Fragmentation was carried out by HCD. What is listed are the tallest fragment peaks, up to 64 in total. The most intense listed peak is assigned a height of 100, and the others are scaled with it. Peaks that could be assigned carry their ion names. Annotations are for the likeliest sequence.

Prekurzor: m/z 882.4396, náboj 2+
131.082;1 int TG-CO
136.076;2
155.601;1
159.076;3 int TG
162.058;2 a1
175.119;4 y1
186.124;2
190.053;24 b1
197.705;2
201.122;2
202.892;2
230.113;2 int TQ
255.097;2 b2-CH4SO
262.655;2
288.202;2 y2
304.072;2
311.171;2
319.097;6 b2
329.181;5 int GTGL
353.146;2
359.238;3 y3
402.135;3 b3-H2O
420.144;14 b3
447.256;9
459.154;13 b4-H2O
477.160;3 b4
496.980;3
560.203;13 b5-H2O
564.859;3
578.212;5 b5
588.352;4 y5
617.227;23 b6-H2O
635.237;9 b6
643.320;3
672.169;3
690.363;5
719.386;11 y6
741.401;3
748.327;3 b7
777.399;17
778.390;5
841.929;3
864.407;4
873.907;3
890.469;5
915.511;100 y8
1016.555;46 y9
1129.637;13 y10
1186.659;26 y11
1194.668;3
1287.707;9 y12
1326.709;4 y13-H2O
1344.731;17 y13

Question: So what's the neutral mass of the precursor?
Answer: Mass (neutral) 1762.865 Da, computed as (m/z − 1.00728) × 2.

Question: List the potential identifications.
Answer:
1. [Acetyl]-M[Oxidation]ETGTGLTPVMTQALR (confidence 0.99)